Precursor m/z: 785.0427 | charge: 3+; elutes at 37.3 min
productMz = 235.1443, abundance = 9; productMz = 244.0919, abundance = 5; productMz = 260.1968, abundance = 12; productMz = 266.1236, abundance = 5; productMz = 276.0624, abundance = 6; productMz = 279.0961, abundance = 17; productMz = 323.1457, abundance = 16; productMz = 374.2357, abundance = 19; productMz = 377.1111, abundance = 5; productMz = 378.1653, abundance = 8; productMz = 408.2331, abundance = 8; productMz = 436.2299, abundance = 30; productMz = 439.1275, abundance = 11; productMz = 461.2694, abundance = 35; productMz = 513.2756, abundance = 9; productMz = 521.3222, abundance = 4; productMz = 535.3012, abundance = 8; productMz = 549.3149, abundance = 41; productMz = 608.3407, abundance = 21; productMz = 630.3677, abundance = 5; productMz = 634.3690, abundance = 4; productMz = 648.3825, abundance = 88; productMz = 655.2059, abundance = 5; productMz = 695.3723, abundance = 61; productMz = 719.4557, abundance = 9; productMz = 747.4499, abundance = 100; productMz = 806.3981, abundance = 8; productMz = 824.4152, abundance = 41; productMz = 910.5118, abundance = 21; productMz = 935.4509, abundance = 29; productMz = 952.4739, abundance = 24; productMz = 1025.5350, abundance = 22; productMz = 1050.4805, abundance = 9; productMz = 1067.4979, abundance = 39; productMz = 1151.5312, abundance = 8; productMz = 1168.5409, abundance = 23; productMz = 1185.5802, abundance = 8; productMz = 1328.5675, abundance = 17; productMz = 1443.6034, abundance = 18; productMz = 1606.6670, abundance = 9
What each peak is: 244.0919 int. DQ; 260.1968 y2; 266.1236 b3; 276.0624 int. DC[Carbamidomethyl]; 279.0961 int. YD; 323.1457 b4; 374.2357 y3; 377.1111 int. DC[Carbamidomethyl]T; 378.1653 int. VYD; 408.2331 a5; 436.2299 b5; 439.1275 int. YDC[Carbamidomethyl]; 461.2694 y4; 513.2756 b10^2+; 521.3222 a6; 549.3149 b6; 608.3407 y5; 630.3677 b7-H2O; 648.3825 b7; 695.3723 y6; 719.4557 a8; 747.4499 b8; 806.3981 y7-H2O; 824.4152 y7; 910.5118 b9; 935.4509 y8-NH3; 952.4739 y8; 1025.5350 b10; 1050.4805 y9-NH3; 1067.4979 y9; 1151.5312 y10-NH3; 1168.5409 y10; 1185.5802 b11; 1328.5675 y11; 1443.6034 y12; 1606.6670 y13
Peptide matches:
1. GAHGIIVVYDC[Carbamidomethyl]TDQESFSNLK (confidence 0.99)
Modifications: carbamidomethylation on C11 | Calculated monoisotopic mass: 2352.1056 Da | Intensity explained: 97% | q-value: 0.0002 | Order not fixed by the main ion series: G1-H3, L20-K21

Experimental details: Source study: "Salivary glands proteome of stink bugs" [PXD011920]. The sample: material: salivary glands (mature females); extract: soluble protein, trypsin digest. The protease used was trypsin. Instrument | Q Exactive Plus.